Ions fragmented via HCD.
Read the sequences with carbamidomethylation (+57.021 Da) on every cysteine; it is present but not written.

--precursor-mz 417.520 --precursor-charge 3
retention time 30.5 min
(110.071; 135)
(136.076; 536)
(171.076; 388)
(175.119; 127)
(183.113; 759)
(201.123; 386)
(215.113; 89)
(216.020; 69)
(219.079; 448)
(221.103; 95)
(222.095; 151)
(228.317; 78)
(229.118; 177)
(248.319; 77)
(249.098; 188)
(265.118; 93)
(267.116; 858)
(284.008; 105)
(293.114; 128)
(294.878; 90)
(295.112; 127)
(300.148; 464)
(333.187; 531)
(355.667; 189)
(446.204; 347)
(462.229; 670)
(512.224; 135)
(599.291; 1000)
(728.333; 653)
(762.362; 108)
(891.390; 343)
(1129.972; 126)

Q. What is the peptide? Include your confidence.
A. LDMYEHETGR 0.99

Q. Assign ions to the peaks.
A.
110.07: imm(H)
136.08: imm(Y)
175.12: y1+
201.12: a2+
215.11: y2-NH3+
229.12: b2+
265.12: internal YE-CO
267.12: internal MY-CO
293.11: internal YE
295.11: internal MY
300.15: y5++
333.19: y3+
355.67: y6-H2O++
446.20: y7++
462.23: y4+
599.29: y5+
728.33: y6+
891.39: y7+